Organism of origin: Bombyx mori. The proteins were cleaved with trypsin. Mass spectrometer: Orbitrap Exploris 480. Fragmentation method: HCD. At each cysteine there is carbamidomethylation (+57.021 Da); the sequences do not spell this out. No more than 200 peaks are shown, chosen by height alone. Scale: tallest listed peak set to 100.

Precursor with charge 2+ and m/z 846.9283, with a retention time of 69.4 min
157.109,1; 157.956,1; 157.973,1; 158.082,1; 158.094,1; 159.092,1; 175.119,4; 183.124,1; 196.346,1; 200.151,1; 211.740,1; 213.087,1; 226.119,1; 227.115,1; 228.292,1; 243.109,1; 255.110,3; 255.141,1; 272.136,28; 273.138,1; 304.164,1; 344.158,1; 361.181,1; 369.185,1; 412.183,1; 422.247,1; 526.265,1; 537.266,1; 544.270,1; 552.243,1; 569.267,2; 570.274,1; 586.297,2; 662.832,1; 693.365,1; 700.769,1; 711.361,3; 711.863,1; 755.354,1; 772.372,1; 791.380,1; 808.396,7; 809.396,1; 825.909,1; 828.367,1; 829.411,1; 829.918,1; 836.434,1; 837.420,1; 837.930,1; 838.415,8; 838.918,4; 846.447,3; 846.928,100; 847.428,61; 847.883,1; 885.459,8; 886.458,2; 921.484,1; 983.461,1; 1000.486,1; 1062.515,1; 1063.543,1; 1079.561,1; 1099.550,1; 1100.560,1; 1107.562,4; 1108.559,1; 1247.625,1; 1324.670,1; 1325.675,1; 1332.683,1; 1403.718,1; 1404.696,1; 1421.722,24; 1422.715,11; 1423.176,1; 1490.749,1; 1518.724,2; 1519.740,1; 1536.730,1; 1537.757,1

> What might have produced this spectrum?
RDPPQVDIWPQGER (confident)

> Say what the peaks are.
157.11: y_1-H2O, 158.09: y_1-NH3, 159.09: W immonium, 175.12: y_1, 213.09: internal-DP, 226.12: internal-PQ, 255.11: b_2-NH3, 272.14: b_2, 273.14: b_2+i, 304.16: y_2, 344.16: y_3-NH3, 361.18: y_3, 369.19: b_3, 412.18: internal-PQGE, 537.27: internal-PPQVD, 569.27: y_5-NH3, 570.27: y_5-NH3+i, 586.30: y_5, 662.83: y_11^2, 693.37: b_6, 711.36: y_12^2, 711.86: y_12^2+i, 755.35: y_6-NH3, 772.37: y_6, 791.38: b_7-NH3, 808.40: b_7, 809.40: b_7+i, 837.93: prec-H2O^2, 838.42: prec-NH3^2, 838.92: prec-NH3^2+i, 846.93: prec^2, 847.43: prec^2+i, 885.46: y_7, 886.46: y_7+i, 921.48: b_8, 983.46: y_8-NH3, 1000.49: y_8, 1079.56: a_9, 1099.55: y_9, 1100.56: y_9+i, 1107.56: b_9, 1108.56: b_9+i, 1324.67: y_11, 1325.68: y_11+i, 1332.68: b_11, 1403.72: y_12-H2O, 1404.70: y_12-NH3, 1421.72: y_12, 1422.72: y_12+i, 1490.75: a_13, 1518.72: b_13, 1519.74: b_13+i, 1536.73: y_13

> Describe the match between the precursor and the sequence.
The error is +2.4 ppm, given a calculated m/z of 846.9263.